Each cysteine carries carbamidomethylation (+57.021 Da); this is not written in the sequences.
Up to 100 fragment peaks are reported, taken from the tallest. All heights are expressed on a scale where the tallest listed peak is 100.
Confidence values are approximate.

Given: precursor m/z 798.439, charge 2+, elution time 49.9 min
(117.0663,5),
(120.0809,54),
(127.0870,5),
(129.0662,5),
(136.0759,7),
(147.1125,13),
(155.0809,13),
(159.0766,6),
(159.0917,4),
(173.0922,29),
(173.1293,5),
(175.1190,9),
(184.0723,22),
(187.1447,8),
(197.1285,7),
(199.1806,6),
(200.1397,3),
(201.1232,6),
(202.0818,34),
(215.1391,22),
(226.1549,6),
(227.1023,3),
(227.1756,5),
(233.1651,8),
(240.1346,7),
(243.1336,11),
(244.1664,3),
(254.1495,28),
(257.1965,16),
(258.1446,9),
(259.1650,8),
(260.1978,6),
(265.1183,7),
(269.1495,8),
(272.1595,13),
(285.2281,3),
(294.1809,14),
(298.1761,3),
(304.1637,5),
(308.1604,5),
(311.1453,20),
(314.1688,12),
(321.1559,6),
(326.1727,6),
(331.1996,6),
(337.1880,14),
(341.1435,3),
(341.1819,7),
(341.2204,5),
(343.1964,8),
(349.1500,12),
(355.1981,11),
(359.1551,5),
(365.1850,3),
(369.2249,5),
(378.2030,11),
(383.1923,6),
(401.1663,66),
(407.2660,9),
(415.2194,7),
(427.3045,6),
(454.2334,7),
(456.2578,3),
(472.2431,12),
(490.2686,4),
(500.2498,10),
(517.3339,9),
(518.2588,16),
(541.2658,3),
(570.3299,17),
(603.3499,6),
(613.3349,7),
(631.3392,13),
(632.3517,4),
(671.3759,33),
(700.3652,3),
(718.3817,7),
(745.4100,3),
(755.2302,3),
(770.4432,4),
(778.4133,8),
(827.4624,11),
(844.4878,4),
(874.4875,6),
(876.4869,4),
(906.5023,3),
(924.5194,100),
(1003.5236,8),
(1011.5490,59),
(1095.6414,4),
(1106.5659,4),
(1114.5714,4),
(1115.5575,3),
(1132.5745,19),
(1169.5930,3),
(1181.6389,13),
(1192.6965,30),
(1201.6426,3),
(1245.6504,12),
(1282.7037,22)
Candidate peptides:
* AEITGLSPGVTYLFK - 99%
Calculated mass: 1594.8607 Da
Intensity explained: 45%
Cleavages seen: 12 of 14
Protein match: Fibronectin (Fn1, P11276)
Species: Mus musculus
Measured neutral mass: 1594.863 Da
Identified fragments: 147.1125 is y1, 294.1809 is y2, 407.2660 is y3, 570.3299 is y4, 671.3759 is y5, 770.4432 is y6, 827.4624 is y7, 924.5194 is y8, 1011.5490 is y9, 1282.7037 is y12, 314.1688 is b3, 415.2194 is b4, 472.2431 is b5, 906.5023 is y8-18, 454.2334 is b5-18, 173.0922 is a2, 240.1346 is internal GLS-18, 254.1495 is internal PGV, 258.1446 is internal GLS, 272.1595 is internal ITG, 298.1761 is internal LSP, 341.1819 is internal SPGV, 355.1981 is internal GLSP, 378.2030 is internal TYL, 518.2588 is internal PGVTY, 120.0809 is F immonium, 136.0759 is Y immonium

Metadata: The specimen is from Mus musculus. Conditions of this sample: strain: C57BL/6; material: knee joint cartilage; health: osteoarthritis (anterior cruciate ligament transection). Cleaved with trypsin. Instrument = Q Exactive HF.